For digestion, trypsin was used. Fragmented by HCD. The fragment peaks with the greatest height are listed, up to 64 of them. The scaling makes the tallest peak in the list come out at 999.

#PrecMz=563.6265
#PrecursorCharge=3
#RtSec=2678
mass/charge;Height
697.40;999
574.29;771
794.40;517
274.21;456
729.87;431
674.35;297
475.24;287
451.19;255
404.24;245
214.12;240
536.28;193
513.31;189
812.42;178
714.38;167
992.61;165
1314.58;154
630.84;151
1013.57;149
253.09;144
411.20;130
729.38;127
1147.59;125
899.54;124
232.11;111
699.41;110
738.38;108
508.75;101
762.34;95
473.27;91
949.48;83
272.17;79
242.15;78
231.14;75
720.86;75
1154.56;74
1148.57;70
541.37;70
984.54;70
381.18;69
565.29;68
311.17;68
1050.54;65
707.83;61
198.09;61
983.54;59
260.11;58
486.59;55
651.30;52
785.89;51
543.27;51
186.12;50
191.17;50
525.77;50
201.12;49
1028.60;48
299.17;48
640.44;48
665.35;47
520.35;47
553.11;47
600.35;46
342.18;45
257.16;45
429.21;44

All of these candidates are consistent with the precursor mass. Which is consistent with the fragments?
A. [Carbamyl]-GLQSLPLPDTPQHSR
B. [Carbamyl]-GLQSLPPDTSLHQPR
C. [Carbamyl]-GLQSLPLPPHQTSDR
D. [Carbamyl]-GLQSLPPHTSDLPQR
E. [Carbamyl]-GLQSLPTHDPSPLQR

Chosen: E ([Carbamyl]-GLQSLPTHDPSPLQR). b and y ions matched: 10 for A, 11 for B, 10 for C, 12 for D and 17 for E.

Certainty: 99%
Peaks accounted for:
- 186.12: a2+
- 201.12: int. SL
- 214.12: b2+
- 242.15: int. LQ
- 253.09: int. HD
- 257.16: y4++
- 342.18: b3+
- 411.20: b4-H2O+
- 429.21: b4+
- 451.19: int. PTHD
- 475.24: y8++
- 513.31: y4+
- 525.77: y9++
- 565.29: y10-H2O++
- 574.29: y10++
- 600.35: y5+
- 630.84: y11++
- 665.35: y12-H2O++
- 674.35: y12++
- 697.40: y6+
- 729.38: y13-H2O++
- 729.87: y13-NH3++
- 738.38: y13++
- 812.42: y7+
- 949.48: y8+
- 1050.54: y9+
- 1147.59: y10+